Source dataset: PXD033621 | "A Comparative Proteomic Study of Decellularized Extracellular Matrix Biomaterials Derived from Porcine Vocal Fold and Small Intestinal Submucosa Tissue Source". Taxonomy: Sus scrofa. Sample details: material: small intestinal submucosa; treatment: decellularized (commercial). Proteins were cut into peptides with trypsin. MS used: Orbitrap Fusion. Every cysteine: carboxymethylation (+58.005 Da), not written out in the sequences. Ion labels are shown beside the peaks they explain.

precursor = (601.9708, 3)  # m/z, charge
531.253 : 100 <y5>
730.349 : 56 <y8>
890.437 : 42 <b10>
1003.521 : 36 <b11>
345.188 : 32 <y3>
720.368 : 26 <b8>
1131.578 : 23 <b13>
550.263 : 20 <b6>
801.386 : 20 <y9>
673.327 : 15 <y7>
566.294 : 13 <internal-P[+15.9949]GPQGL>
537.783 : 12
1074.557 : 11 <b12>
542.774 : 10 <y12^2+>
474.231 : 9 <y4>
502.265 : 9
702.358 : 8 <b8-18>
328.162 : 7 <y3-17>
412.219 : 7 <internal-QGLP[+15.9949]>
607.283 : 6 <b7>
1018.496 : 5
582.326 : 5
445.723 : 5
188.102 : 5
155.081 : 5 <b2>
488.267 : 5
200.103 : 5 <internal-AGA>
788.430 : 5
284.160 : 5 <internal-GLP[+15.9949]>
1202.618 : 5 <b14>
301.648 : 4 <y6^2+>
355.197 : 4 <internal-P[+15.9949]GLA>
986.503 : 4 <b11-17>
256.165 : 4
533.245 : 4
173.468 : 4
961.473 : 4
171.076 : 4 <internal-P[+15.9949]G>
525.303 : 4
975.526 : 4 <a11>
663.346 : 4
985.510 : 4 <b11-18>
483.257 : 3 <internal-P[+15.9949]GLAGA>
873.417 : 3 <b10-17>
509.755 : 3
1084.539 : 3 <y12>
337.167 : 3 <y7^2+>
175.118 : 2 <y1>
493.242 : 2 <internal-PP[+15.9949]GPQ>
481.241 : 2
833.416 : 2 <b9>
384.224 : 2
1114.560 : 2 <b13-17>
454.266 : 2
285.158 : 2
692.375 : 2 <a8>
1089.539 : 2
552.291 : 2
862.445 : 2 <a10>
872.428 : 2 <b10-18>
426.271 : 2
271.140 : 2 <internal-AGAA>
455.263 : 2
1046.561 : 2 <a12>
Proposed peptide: GPP[+15.9949]GPQGLP[+15.9949]GLAGAAGEP[+15.9949]GR
Certainty: 0.60
Neutral mass: 1802.891 Da